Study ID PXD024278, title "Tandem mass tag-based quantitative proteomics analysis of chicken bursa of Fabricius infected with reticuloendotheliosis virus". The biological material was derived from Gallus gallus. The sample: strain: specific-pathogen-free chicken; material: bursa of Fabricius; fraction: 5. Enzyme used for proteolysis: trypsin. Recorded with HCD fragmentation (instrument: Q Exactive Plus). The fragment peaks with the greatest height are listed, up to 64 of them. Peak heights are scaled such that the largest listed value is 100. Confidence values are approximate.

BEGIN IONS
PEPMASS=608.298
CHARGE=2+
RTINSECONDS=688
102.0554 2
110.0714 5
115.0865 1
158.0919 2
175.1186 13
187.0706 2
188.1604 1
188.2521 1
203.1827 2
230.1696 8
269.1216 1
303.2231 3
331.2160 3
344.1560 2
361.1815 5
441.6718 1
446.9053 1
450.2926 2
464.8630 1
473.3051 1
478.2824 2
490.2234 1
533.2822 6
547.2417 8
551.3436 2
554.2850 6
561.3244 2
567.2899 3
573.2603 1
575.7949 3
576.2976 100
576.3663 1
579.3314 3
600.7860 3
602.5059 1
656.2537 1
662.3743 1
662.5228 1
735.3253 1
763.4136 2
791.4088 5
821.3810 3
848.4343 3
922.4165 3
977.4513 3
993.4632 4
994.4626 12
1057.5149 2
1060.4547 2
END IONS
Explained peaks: y1 (175.1186), y3 (361.1815), y4 (490.2234), b1 (331.2160), b2 (478.2824), b3 (579.3314), y1-NH3 (158.0919), y3-NH3 (344.1560), y5-CH4SO (573.2603), y7-CH4SO (821.3810), b3-H2O (561.3244), b5-CH4SO (791.4088), b6-CH4SO (848.4343), a1 (303.2231), a2 (450.2926), p-CH4SO++ (576.2976), immonium E (102.0554), intact tag (230.1696)
Hits: {"[+229.1629]-TFTM[+15.9949]EGER": "near certain, 99%"}
Mods: a TMT 6/10/11-plex tag on the N-terminus and oxidation on M4
Elemental formula: C48[13C]4H83N12[15N]O18S
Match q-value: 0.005
Precursor neutral mass: 1214.581 Da
Residues the ladder does not order: G6-E7